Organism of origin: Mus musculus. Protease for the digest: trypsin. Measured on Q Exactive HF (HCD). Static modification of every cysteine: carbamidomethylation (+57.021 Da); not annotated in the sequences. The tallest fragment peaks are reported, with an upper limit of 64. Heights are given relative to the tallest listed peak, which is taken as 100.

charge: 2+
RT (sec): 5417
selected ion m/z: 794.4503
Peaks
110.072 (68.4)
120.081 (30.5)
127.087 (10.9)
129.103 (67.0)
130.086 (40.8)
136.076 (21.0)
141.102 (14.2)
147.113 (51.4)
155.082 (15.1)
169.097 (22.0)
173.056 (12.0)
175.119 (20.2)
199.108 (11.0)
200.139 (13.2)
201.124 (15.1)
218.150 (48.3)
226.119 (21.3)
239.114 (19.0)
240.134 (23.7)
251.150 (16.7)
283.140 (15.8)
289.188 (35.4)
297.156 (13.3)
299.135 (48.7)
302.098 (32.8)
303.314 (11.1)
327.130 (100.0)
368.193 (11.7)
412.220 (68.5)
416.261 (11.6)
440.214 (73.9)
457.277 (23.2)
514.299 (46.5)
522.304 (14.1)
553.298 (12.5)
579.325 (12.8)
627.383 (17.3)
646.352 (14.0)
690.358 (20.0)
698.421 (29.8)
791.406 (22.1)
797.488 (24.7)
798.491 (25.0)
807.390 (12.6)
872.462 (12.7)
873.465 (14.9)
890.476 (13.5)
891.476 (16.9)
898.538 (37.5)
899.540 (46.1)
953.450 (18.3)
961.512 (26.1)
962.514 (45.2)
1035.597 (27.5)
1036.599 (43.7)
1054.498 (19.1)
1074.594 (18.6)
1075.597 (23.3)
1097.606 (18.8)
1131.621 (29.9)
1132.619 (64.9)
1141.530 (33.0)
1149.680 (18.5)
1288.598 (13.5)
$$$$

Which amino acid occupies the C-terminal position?
Lysine, symbol K.

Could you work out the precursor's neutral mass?
By the relation M = (m/z − 1.00728) × 2, M is 1586.886 Da.

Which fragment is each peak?
327.130 (b4), 440.214 (b5), 412.220 (a5), 110.072 (immonium H), 129.103 (y1-H2O), 147.113 (y1), 299.135 (a4), 218.150 (y2), 514.299 (y6), 130.086 (y1-NH3), 898.538 (y10), 289.188 (y3), 1131.621 (b12), 698.421 (y8), 1035.597 (y11), 961.512 (b10), 798.491 (y9 isotope), 797.488 (y9), 240.134 (int. PAA), 1075.597 (b11 isotope), 457.277 (y5), 791.406 (b8), 169.097 (int. PA), 226.119 (int. GPA), 690.358 (b7), 239.114 (int. HT), 1074.594 (b11), 627.383 (y7), 251.150 (int. IH), 201.124 (y2-NH3), 155.082 (int. GP), 141.102 (int. PA-CO), 890.476 (b9), 297.156 (int. GPAA), 200.139 (y2-H2O), 872.462 (b9-H2O), 553.298 (b6), 127.087 (int. GP-CO)

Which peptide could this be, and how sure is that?
[Gln->pyro-Glu]-QSGAIIHTVALGPAAAK
Confidence: 99%

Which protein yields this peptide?
Calcium-activated chloride channel regulator 1 (Clca1, Q9D7Z6), residues 428 to 444.